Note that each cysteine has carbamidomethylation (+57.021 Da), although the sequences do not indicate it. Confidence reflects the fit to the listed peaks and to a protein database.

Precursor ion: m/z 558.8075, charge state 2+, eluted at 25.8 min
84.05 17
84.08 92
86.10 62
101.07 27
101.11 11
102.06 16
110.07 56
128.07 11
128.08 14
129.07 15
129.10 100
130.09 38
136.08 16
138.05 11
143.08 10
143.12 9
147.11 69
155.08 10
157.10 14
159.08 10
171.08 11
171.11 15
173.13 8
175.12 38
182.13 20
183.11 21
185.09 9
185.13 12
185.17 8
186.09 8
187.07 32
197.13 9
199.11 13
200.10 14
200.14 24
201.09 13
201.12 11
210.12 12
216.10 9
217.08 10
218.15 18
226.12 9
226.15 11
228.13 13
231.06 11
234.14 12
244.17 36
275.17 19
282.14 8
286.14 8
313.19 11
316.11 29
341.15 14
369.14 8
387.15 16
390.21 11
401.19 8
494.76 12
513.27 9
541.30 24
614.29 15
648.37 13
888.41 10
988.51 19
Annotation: 84.05 = imm(E-H2O), 84.08 = imm(K-NH3), 86.10 = imm(L/I), 101.11 = a1, 102.06 = imm(E), 129.10 = y1-H2O, 130.09 = y1-NH3, 136.08 = imm(Y), 147.11 = y1, 200.14 = y2-H2O, 201.12 = y2-NH3, 218.15 = y2, 226.15 = b2, 275.17 = y3, 341.15 = int PEN, 494.76 = y9 2+, 648.37 = y6, 988.51 = y9
Likeliest peptide: KPENPYIGAK
ID confidence: 99%
Alternative assignments: n/a
PTMs: none; Formula: C51H81N13O15; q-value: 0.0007; From protein: MICOS complex subunit MIC60-2 (immt-2, Q9XXN2); Position in protein: 127-136; Order taken from the database: E3-N4, P5-I7

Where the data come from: The study covers Caenorhabditis elegans and Homo sapiens. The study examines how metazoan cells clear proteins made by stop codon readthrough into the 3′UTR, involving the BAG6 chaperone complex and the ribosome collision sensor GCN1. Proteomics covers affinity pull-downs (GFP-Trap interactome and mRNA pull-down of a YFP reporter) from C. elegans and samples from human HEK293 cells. Proteolysis: trypsin. Precursors were fragmented using HCD; instrument: Q Exactive HF.